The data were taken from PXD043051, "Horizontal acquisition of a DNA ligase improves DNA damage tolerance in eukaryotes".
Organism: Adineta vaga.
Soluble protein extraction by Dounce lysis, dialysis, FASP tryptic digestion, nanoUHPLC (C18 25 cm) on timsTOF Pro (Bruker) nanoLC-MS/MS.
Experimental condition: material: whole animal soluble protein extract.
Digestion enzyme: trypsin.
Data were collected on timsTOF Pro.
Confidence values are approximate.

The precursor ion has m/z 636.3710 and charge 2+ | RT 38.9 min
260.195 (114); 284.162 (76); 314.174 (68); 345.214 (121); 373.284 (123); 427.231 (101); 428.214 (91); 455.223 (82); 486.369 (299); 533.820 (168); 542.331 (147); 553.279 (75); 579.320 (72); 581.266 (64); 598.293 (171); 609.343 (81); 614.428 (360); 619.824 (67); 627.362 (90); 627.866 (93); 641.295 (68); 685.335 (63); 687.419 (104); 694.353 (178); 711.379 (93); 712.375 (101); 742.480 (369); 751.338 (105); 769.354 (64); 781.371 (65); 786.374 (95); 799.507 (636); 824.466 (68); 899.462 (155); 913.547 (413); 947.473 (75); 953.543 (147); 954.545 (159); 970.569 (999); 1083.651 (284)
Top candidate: TSLGNGQQIILK
Estimated confidence: 0.99
Alternative assignments: none
Modifications: none | Calculated monoisotopic mass: 1270.7245 Da | Error: +2.3 ppm | Intensity explained: 75% | Backbone bonds with an ion: 9 of 11 | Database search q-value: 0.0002 | Precursor neutral mass: 1270.727 Da | Order taken from the database: T1-S2, L11-K12
Labelled peaks: 260.195 is y2, 284.162 is b3-H2O, 373.284 is y3, 427.231 is internal-GQQI, 455.223 is b5-H2O, 486.369 is y4, 533.820 is y10-NH3++, 542.331 is y10++, 614.428 is y5, 627.362 is precursor-H2O++, 627.866 is precursor-NH3++, 641.295 is b7-NH3, 742.480 is y6, 769.354 is b8-NH3, 786.374 is b8, 799.507 is y7, 899.462 is b9, 913.547 is y8, 953.543 is y9-NH3, 954.545 is y9-NH3 isotope, 970.569 is y9, 1083.651 is y10